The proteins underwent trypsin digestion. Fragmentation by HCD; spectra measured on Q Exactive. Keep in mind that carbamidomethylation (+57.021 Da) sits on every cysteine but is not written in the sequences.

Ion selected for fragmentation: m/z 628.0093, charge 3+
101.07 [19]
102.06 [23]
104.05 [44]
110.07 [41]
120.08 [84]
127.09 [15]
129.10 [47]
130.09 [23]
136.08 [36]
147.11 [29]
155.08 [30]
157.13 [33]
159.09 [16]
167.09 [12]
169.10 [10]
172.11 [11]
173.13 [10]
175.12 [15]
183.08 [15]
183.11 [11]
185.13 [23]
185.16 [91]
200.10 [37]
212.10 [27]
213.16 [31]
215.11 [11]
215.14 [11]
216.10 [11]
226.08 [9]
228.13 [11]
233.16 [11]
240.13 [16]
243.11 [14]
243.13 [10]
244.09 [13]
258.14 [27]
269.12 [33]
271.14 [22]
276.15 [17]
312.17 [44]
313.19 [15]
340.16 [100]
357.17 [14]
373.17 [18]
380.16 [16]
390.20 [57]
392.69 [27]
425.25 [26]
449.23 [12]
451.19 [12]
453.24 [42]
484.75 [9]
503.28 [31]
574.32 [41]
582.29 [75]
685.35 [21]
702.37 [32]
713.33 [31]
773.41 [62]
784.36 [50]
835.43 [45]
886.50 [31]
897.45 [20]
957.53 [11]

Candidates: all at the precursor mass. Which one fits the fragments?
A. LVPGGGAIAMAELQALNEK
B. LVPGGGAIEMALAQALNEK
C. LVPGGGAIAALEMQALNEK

LVPGGGAIEMALAQALNEK, labeled B. The matched b and y ions number 8 for A, 11 for B and 8 for C.

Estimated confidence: almost certain, 99%
Peak annotations:
y1 +K: 147.11
y2 +E: 276.15
y3 +N: 390.20
y4 +L: 503.28
y5 +A: 574.32
y6 +Q: 702.37
y7 +A: 773.41
y8 +L: 886.50
y9 +A: 957.53
y17++: 835.43
b2 +LV: 213.16
y1-H2O: 129.10
y1-NH3: 130.09
y2-H2O: 258.14
y3-NH3: 373.17
y6-NH3: 685.35
a2: 185.16
int(PGG): 212.10
int(GGGA): 243.11
int(PGGG): 269.12
int(AQA): 271.14
int(LAQ): 313.19
int(PGGGA): 340.16
int(PGGGAI): 453.24
Imm-Q: 101.07
Imm-E: 102.06
Imm-M: 104.05